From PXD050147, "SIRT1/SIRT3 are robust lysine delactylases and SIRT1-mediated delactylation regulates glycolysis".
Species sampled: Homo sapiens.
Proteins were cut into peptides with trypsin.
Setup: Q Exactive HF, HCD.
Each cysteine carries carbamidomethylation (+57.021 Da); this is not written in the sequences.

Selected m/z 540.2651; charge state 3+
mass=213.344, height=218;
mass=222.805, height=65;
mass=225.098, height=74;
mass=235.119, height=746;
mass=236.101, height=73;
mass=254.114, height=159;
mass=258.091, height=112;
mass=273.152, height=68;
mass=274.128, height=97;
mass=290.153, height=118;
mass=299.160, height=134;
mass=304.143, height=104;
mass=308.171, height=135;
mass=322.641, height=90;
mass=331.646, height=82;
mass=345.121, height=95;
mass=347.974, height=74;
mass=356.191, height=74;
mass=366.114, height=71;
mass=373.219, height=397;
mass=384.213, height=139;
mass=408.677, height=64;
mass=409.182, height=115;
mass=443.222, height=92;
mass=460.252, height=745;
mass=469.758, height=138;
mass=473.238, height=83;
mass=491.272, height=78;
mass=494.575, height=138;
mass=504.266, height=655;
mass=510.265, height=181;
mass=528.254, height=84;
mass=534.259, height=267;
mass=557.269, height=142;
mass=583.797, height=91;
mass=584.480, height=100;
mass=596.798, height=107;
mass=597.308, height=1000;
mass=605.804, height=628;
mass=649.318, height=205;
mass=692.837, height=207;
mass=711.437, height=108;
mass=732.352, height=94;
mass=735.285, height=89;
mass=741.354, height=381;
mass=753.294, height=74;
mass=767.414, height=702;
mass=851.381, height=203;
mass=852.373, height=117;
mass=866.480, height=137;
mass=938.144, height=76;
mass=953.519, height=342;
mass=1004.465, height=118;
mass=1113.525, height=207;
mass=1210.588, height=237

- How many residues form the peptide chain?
  It has 14 residues.

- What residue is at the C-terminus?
  Arginine (R).

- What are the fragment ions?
  y_3 (373.219); y_4 (460.252); y_5 (597.308); y_5^2+ (299.160); y_6 (767.414); y_6^2+ (384.213); y_7 (866.480); y_8 (953.519); y_9 (1113.525); y_9^2+ (557.269); y_10 (1210.588); y_10^2+ (605.804); y_11^2+ (649.318); y_12^2+ (692.837); y_13^2+ (741.354); y_13^3+ (494.575); b_2 (235.119); b_4 (409.182); b_7 (753.294); b_8 (852.373); y_3-NH3 (356.191); y_4-NH3 (443.222); y_5-H2O^2+ (290.153); y_10-H2O^2+ (596.798); y_13-H2O^2+ (732.352); b_3-H2O (304.143); b_7-H2O (735.285); b_9-H2O (1004.465); precursor-H2O^3+ (534.259); int. HS (225.098); int. PC (258.091); int. K[+42.0106]H (308.171); int. SPC (345.121)

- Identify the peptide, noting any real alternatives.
  HPSSPCSVK[+42.0106]HSPTR [99%]